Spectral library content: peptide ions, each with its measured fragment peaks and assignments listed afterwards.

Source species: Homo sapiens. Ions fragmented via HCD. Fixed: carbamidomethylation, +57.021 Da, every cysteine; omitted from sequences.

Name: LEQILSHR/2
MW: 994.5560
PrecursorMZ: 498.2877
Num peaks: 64
110.072 91 imm(H)
111.044 175
120.081 529
129.055 393
129.103 297
130.087 75
136.076 403
141.102 73
143.119 87
147.066 146
147.113 156
155.118 87
171.113 66
175.120 603 y1
177.103 71
183.113 186
186.124 335
193.098 92
197.129 89
200.140 999
215.139 579 a2
228.135 327
243.134 480 b2
312.175 86 y2
329.194 177
341.220 78
368.220 380 y6-H2O++
368.712 350 y6-NH3++
371.193 396 b3
377.224 89 y6++
399.211 528 y3
424.225 65
432.740 228 y7-H2O++
441.742 135 y7++
444.260 154
471.263 82
471.517 192
479.826 287
484.275 161 b4
488.768 82
489.017 70
491.956 68
512.296 902 y4
557.348 69
562.333 150
567.988 178
568.321 172
571.321 88
591.333 65
591.667 789
592.004 391
592.338 245
601.845 63
625.379 749 y5
654.251 439
687.368 71
690.890 92
736.415 235 y6-NH3
753.437 937 y6
767.327 625
793.426 86
847.460 64
882.484 202 y7
890.395 72
Confidence in the match: very high